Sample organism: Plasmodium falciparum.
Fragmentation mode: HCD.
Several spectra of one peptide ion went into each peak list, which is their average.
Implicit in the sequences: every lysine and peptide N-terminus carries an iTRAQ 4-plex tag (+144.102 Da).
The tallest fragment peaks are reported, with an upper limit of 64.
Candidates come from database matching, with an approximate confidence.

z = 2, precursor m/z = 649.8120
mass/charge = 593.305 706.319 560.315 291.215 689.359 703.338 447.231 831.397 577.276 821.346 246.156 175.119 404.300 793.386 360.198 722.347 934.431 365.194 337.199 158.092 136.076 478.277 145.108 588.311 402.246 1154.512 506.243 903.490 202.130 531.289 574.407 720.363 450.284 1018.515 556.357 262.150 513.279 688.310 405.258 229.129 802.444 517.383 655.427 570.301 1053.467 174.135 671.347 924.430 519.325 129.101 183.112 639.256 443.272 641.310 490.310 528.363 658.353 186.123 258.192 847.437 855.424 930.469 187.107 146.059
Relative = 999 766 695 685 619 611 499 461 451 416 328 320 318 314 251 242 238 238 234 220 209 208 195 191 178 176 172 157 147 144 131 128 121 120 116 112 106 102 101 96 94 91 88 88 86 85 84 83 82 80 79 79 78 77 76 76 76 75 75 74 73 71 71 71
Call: GYLDEAMEAR (0.99)
Modifications: only the fixed ones; Chemical formula: C52[13C]3H87N14[15N]O19S; Stretches of unproven order: none
Peak annotations: {"y1": 175.119, "y2": 246.156, "y4": 506.243, "y5": 577.276, "y6": 706.319, "y7": 821.346, "y8": 934.431, "b1": 202.130, "b2": 365.194, "b3": 478.277, "b4": 593.305, "b5": 722.347, "b6": 793.386, "b7": 924.430, "b8": 1053.467, "y1-NH3": 158.092, "y2-NH3": 229.129, "y6-H2O": 688.310, "a1": 174.135, "a2": 337.199, "a3": 450.284, "immonium Y": 136.076, "intact tag": 145.108}